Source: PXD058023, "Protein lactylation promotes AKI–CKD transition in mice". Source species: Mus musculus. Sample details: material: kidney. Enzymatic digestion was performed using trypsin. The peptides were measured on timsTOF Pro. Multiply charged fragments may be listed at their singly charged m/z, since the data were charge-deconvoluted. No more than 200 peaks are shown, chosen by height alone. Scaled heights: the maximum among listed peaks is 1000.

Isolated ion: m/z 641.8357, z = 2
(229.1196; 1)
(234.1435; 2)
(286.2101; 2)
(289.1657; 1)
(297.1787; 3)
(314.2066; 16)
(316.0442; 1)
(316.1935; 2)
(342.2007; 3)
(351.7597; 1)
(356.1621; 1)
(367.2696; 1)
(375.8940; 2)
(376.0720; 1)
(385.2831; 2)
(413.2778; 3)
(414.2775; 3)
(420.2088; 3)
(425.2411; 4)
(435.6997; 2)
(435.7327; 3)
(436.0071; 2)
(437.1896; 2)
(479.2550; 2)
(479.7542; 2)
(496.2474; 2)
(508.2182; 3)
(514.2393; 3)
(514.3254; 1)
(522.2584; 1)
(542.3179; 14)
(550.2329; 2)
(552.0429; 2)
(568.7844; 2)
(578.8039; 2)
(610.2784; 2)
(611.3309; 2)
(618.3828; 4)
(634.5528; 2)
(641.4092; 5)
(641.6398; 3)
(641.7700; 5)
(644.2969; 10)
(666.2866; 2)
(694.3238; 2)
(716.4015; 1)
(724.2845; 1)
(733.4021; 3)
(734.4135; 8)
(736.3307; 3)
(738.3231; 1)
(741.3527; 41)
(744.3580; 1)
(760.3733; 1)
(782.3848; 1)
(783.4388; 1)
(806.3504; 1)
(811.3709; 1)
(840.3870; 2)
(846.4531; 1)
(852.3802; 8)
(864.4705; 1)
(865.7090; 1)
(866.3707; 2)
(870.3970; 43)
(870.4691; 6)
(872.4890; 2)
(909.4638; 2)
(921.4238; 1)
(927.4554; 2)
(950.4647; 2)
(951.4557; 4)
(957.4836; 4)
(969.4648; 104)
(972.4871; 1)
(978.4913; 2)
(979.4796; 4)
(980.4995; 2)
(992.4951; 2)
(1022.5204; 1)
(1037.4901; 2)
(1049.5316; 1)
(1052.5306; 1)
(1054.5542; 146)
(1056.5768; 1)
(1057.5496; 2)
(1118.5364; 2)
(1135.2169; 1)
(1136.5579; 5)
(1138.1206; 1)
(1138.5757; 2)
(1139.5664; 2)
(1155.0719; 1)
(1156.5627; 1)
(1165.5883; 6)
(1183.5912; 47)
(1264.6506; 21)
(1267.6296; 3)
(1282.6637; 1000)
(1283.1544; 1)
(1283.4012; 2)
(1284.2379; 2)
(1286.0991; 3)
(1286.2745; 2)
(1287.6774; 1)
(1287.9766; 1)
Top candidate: VK[+86.0368]VEPSHDASK
Assignment confidence: 90%
Other possibilities: n/a
PTMs: hydroxyisobutyrylation on K2
Mass error: +0.3 ppm
From protein: Filamin-A (Flna, Q8BTM8)
Location: 864-874
Species: Mus musculus
Observed mass: 1281.657 Da
Residues the ladder does not order: S6-H7
Peak identities:
  234.1435 y2
  420.2088 y4
  644.2969 y6
  741.3527 y7
  870.3970 y8
  435.6997 y8(2+)
  969.4648 y9
  1183.5912 y10
  314.2066 b2
  413.2778 b3
  542.3179 b4
  978.4913 b8
  1049.5316 b9
  1136.5579 b10
  568.7844 b10(2+)
  852.3802 y8-H2O
  951.4557 y9-H2O
  1165.5883 y10-H2O
  297.1787 b2-NH3
  1118.5364 b10-H2O
  286.2101 a2
  385.2831 a3
  514.3254 a4
  1282.6637 parent